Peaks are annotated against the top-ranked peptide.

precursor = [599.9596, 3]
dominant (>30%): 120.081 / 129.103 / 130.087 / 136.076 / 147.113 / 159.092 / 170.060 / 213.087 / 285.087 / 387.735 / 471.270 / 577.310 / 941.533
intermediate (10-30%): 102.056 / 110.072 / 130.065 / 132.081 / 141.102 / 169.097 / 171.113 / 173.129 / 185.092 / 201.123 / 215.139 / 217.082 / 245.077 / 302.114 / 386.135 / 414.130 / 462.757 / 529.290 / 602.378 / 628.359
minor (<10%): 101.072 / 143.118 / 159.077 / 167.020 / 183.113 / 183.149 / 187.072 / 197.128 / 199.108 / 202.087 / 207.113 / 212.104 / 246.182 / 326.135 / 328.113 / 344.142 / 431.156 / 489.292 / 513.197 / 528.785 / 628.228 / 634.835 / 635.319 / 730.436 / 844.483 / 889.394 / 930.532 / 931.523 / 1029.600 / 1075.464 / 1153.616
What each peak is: y1 +K at 147.113 | y3 +RW at 489.292 | y4 +L at 602.378 | y5 +Q at 730.436 | y6 +N at 844.483 | y7 +P at 941.533 | y7²⁺ at 471.270 | y8²⁺ +D at 528.785 | y9 +P at 1153.616 | y9²⁺ at 577.310 | b2 +WD at 302.114 | b3 +E at 431.156 | y1-H2O at 129.103 | y1-NH3 at 130.087 | y7-NH3²⁺ at 462.757 | DPD internal at 328.113 | Imm-Q at 101.072 | Imm-E at 102.056 | Imm-W at 159.092
Putative IDs: {"WDEVDPDPNQLRWK": 0.99}
PTMs: none; Bonds covered: 10 of 13; Protein: Homogentisate 1,2-dioxygenase (HGD, Q93099); Residues: 85-98; Species: Homo sapiens; Order not fixed by the main ion series: W1-D2, V4-D5, R12-W13

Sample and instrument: Organism: Homo sapiens. Sample conditions: method: Q Exactive, LC-MS/MS. The spectra were recorded with HCD fragmentation.